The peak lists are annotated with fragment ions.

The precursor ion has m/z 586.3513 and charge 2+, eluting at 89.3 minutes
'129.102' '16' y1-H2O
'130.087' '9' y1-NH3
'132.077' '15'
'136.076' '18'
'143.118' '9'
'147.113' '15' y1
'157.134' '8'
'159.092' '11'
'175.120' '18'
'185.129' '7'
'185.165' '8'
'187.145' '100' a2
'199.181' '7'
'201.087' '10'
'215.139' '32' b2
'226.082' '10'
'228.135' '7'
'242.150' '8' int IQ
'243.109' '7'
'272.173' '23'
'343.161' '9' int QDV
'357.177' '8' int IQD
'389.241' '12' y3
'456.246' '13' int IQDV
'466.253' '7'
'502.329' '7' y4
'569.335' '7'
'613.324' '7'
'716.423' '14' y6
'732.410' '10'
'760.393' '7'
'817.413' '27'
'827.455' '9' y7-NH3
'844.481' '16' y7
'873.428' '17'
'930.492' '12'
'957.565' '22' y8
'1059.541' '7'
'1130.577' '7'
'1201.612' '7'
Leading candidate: TIIQDVILEK, probability 99%
Modifications: none
Elemental formula: C53H94N12O17
Monoisotopic mass: 1170.6860 Da
Error: +1.8 ppm
Bond coverage: 6 of 9
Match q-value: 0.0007
Protein match: LEM domain-containing protein (101739908, A0A8R2LXJ7)
Residues: 685-694
Organism: Bombyx mori
Neutral mass: 1170.688 Da
Residues the ladder does not order: T1-I2, D5-V6, L8-E9

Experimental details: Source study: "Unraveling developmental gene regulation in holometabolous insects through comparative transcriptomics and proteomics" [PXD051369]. Species sampled: Bombyx mori. The sample: material: whole animal; time: pupa, day 3 post-pupation; stage: pupa. The enzyme used for digestion was trypsin. Data were collected with HCD fragmentation on Orbitrap Exploris 480.